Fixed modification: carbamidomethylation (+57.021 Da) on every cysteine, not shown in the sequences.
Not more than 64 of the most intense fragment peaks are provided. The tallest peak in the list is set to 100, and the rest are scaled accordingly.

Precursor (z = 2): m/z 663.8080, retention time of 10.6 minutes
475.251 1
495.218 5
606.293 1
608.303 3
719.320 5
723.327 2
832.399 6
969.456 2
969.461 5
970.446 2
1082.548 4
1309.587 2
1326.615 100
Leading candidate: DELHLDEQEAK
How sure: confident, 99%
Elemental formula: C55H87N15O23
Theoretical neutral mass: 1325.6099 Da
Precursor mass error: -6.4 ppm
Bond coverage: 7 of 10
Taxon: Saccharomyces cerevisiae
Observed mass: 1325.601 Da
Order taken from the database: Q8-K11
Peaks accounted for: 1326.615 -> p; 832.399 -> y7; 969.461 -> y8; 719.320 -> y6; 495.218 -> b4; 1082.548 -> y9; 608.303 -> b5; 723.327 -> b6; 475.251 -> y4; 606.293 -> y10^2

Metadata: Species: Saccharomyces cerevisiae. Isolated vacuoles digested with the iST kit; label-free DDA-PASEF on a timsTOF Pro; searched against UniProt yeast with PEAKS Studio X at 1% FDR. Conditions of this sample: strain: BY4741; material: isolated vacuoles; genotype: wild type; time: stationary phase. The peptides come from proteins digested with trypsin. What were the spectra measured on? timsTOF Pro.